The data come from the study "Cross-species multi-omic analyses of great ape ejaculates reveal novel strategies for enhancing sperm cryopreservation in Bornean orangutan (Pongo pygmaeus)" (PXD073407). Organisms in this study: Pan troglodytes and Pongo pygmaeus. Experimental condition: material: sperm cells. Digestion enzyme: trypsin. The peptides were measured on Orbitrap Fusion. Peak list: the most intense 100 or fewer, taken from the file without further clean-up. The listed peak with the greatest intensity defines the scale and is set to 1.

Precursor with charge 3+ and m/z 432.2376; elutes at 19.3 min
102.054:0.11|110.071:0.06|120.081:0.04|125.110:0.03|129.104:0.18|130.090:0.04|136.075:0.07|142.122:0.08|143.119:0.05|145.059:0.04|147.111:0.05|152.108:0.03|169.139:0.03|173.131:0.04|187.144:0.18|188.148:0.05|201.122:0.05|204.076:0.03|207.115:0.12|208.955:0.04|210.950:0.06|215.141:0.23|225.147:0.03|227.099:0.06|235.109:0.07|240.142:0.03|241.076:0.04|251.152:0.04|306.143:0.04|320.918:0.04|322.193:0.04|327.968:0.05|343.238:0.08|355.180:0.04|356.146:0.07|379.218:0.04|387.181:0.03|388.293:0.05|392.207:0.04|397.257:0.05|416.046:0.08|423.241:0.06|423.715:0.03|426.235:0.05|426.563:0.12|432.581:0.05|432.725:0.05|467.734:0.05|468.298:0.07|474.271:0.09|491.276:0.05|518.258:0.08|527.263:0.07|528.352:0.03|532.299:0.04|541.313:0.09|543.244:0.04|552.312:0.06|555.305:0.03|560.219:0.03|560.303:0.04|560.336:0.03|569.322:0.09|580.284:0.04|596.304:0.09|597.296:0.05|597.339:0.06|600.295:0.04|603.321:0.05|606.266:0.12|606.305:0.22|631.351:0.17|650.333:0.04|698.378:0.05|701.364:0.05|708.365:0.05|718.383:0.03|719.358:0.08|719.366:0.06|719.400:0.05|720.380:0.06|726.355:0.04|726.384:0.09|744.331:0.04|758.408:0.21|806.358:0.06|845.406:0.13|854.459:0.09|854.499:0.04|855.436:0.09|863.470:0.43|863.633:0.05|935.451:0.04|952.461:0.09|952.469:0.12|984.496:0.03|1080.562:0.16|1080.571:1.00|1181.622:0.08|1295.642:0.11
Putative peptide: no reliable match
Neutral mass: 1293.691 Da